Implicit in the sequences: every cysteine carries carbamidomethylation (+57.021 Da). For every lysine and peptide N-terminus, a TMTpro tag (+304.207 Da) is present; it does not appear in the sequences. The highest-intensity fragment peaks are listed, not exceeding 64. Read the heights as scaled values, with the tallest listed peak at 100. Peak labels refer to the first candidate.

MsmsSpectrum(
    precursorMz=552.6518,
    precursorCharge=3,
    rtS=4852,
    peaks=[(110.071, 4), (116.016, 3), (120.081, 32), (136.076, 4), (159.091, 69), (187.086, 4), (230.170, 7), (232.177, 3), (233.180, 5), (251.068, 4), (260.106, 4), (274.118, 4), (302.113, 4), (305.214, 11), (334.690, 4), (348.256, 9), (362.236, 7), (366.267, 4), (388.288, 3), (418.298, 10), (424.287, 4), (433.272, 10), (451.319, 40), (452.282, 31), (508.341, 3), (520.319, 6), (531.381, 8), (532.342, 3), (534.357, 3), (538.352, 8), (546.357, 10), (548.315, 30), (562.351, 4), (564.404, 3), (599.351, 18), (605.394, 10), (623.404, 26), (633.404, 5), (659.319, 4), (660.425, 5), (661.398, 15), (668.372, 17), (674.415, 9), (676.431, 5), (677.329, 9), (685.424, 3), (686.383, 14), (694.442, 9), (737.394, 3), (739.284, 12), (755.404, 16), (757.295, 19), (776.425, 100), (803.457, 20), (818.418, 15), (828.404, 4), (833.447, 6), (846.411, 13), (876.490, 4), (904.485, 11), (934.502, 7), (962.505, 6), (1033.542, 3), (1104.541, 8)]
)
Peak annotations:
| m/z | ion |
|---|---|
| 451.32 | y1 |
| 623.40 | y3 |
| 694.44 | y4 |
| 362.24 | b1 |
| 548.32 | b2 |
| 661.40 | b3 |
| 776.43 | b4 |
| 962.51 | b5 |
| 1033.54 | b6 |
| 534.36 | y2-H2O |
| 605.39 | y3-H2O |
| 676.43 | y4-H2O |
| 520.32 | a2 |
| 633.40 | a3 |
| 274.12 | internal DW-CO |
| 302.11 | internal DW |
| 159.09 | immonium W |
| 305.21 | cleaved tag |
Proposed peptides:
  GWIDWAATK, probability 99%
Mass error: +0.5 ppm
Matched intensity: 47%
Bonds covered: 7 of 8
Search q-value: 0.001
Source protein: Protein NDRG4 (Ndrg4, Q9Z2L9)
Location: 145-153
Protein's organism: Rattus norvegicus
Residues the ladder does not order: A7-T8

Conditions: Origin (species): Rattus norvegicus. Experimental condition: material: hippocampus; time: aged (70 weeks old at start); tmt mix: ethanol gavage and water gavage rats; fraction: 16. Digestion protease: trypsin. Note that the instrument was Q Exactive HF.